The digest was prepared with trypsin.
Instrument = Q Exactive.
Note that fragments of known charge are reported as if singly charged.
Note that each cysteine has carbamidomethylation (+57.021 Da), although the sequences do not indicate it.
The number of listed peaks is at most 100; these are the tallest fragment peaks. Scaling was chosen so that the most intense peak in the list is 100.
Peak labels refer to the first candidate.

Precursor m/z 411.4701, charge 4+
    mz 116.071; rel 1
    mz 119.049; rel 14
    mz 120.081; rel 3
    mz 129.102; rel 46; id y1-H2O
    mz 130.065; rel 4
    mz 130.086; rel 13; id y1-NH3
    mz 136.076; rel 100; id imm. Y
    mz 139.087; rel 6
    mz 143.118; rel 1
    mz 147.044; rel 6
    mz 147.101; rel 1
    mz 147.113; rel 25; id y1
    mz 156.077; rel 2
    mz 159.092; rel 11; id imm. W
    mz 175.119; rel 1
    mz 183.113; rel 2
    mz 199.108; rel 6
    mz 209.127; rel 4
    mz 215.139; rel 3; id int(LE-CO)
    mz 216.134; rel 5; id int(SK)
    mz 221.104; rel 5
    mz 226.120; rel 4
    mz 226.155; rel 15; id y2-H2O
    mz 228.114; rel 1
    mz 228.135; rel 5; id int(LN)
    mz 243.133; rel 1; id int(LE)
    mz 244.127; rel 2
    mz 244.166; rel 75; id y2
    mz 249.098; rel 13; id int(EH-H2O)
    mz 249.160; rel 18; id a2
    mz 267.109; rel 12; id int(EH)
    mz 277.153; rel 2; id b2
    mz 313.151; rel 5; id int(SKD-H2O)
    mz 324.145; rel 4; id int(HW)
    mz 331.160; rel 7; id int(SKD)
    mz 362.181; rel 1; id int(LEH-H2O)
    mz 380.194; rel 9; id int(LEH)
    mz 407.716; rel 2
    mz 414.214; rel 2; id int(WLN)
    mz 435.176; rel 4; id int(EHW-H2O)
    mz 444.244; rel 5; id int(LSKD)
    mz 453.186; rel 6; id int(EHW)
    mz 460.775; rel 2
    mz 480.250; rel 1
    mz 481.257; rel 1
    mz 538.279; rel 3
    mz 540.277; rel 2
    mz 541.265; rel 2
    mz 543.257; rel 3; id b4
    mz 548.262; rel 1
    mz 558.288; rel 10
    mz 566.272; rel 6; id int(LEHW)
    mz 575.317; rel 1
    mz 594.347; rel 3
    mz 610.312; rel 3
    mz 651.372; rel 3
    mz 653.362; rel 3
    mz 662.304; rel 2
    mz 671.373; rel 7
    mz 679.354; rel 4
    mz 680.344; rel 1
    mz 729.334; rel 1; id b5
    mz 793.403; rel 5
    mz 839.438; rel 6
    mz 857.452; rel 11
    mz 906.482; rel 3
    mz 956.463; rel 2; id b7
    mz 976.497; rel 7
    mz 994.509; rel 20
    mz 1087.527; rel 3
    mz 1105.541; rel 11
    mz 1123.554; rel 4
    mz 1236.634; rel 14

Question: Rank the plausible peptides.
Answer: YLEHWLNLSKDPK (confidence 99%)

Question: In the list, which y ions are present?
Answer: y1 and y2.

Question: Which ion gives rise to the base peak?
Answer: m/z 136.076 = imm. Y; the immonium ion of tyrosine.

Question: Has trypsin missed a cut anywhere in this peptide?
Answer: 1, after K10.

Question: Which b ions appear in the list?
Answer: b2, b4, b5 and b7.